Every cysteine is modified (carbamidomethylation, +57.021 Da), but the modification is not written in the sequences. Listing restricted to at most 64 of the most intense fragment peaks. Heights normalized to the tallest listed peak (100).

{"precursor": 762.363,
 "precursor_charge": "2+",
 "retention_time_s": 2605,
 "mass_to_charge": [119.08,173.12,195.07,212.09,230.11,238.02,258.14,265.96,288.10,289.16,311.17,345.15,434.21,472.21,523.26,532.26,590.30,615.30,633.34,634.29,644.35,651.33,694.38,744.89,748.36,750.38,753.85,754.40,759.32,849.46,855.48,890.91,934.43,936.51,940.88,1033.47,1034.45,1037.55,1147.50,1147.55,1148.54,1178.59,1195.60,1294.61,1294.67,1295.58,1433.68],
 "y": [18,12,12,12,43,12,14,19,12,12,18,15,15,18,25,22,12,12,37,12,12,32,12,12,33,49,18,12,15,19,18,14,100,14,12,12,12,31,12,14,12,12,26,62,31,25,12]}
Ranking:
1) TQFNVWDTAGQEK 90%
Bonds covered: 5 of 12
Order not shown by the fragments: T1-Q2, N4-V5, D7-T8, A9-K13
Fragment assignments:
934.43,y8
1294.61,y11
230.11,b2
748.36,y7
532.26,y5
753.85,parent-NH3^2
1147.55,y10
258.14,y2-H2O
590.30,b5
615.30,y6-H2O

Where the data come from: The digesting enzyme was trypsin.